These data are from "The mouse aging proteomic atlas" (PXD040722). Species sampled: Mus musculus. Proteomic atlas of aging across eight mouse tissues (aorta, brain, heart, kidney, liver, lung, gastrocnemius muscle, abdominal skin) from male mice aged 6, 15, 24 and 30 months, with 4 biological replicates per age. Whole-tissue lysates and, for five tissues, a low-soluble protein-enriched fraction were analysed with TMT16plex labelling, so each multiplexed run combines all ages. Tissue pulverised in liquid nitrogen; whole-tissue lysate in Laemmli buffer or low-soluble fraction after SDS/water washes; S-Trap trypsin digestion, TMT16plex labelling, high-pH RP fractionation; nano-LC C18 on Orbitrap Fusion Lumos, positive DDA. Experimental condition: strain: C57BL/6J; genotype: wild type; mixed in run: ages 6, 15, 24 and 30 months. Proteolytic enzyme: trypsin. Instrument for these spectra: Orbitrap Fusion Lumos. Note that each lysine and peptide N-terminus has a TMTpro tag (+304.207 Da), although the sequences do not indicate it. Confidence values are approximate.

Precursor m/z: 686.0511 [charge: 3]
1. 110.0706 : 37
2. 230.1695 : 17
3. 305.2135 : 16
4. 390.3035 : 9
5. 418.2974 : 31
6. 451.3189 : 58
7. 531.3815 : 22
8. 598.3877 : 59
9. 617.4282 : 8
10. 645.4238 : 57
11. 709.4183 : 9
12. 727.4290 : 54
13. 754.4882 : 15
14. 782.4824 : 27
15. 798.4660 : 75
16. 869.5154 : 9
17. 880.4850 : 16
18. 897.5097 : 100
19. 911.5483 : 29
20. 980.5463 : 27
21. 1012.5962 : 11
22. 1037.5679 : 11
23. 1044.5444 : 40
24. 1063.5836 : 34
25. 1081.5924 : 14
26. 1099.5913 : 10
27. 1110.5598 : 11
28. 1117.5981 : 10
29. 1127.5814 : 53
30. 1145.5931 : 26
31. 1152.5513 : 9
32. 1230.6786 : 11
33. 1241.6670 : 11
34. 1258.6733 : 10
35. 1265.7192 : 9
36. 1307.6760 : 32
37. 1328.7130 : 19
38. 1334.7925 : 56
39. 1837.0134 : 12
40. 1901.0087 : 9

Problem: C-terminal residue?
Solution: K, that is, lysine.

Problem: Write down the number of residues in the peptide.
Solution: Its length is 12 residues.

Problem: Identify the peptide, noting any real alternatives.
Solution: ILNHDM(+15.99)TLAEFK
How sure: 99%
Other possibilities: none

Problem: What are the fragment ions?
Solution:
- 451.3189: y1
- 598.3877: y2
- 727.4290: y3
- 798.4660: y4
- 911.5483: y5
- 1012.5962: y6
- 418.2974: b1
- 531.3815: b2
- 645.4238: b3
- 782.4824: b4
- 897.5097: b5
- 1044.5444: b6
- 1145.5931: b7
- 1258.6733: b8
- 709.4183: y3-H2O
- 880.4850: b5-NH3
- 980.5463: b6-CH4SO
- 1081.5924: b7-CH4SO
- 1127.5814: b7-H2O
- 1265.7192: b9-CH4SO
- 390.3035: a1
- 617.4282: a3
- 754.4882: a4
- 869.5154: a5
- 1117.5981: a7
- 1230.6786: a8
- 110.0706: imm(H)
- 305.2135: cleaved tag

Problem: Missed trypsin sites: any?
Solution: No.

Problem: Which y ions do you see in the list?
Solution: y1, y2, y3, y4, y5 and y6.

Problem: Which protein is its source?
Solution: Heme A synthase COX15 (Cox15, Q8BJ03), residues 135 to 146.